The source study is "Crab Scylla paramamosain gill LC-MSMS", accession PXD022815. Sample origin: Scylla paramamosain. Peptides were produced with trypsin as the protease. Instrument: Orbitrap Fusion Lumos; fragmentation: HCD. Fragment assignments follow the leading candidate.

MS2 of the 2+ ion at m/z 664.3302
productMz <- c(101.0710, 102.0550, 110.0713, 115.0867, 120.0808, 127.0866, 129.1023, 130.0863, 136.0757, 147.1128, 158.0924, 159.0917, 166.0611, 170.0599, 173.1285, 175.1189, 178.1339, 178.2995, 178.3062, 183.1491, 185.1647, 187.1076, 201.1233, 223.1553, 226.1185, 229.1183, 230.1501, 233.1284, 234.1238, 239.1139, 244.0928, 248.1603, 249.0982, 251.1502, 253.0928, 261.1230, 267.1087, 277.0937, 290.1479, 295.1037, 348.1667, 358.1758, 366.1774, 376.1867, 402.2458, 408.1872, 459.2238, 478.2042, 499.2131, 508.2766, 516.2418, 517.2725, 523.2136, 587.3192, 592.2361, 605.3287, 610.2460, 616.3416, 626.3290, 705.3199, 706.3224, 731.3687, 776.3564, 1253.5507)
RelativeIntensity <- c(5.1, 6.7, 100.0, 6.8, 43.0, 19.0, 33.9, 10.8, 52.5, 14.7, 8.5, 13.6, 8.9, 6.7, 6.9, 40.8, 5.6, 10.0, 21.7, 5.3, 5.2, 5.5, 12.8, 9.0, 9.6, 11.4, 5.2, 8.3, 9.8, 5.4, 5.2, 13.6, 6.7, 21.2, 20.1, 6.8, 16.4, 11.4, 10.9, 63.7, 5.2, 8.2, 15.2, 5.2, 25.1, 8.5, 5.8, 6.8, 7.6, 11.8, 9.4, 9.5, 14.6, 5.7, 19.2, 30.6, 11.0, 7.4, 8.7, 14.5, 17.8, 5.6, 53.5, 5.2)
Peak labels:
110.07	H immonium
295.10	b2
136.08	Y immonium
129.10	y1-H2O
605.33	y5
251.15	int HI
592.24	b5-H2O
267.11	a2
366.18	int HID
147.11	y1
523.21	b4
705.32	b6-H2O
248.16	y2
201.12	int SL
508.28	y4
277.09	b2-H2O
229.12	int ID
610.25	b5
130.09	y1-NH3
223.16	int HI-CO
408.19	b3
233.13	int PY-CO
358.18	int PPY
173.13	int SL-CO
261.12	int PY
102.06	E immonium
459.22	b8²⁺
587.32	y5-H2O
230.15	y2-H2O
Candidate: (fo)-EHIDSLPPYTK, 80%
Measured neutral mass: 1326.646 Da